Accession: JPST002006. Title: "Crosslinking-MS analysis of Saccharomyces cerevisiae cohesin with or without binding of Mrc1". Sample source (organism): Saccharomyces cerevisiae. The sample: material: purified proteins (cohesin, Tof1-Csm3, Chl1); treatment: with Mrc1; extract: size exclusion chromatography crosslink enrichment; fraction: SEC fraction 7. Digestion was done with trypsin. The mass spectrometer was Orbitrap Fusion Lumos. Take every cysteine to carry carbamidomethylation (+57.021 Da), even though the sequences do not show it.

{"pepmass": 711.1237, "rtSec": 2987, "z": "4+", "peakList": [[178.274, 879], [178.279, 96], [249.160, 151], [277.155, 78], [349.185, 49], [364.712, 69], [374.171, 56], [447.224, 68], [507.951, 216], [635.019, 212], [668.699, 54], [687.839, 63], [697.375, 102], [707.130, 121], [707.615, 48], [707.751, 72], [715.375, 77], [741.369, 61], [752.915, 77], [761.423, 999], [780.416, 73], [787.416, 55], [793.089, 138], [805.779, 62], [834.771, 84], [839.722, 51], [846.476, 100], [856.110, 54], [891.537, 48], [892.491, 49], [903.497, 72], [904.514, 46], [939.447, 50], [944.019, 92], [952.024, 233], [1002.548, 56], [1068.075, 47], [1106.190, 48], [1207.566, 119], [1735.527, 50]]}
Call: YLSTPFETPNGLPSSSYLLRVRSEK
Assignment confidence: strong, 90%
Modified residues: none | Molecular formula: C128H201N33O40 | Intensity explained: 54% | Protein match: Topoisomerase 1-associated factor 1 (TOF1, P53840) | Location: 926-950 | Species: Saccharomyces cerevisiae | Order taken from the database: Y1-L2, S3-T4, P5-E7, P13-S23, E24-K25
Interpreted peaks: 249.160 a2; 277.155 b2; 374.171 int. PFE; 447.224 b4-H2O; 507.951 y13+++; 635.019 y17+++; 668.699 y18+++; 752.915 y13-NH3++; 761.423 y13++; 793.089 y21+++; 846.476 y15++; 856.110 b23+++; 903.497 y16++; 939.447 b8; 952.024 y17++; 1002.548 y18++; 1207.566 b11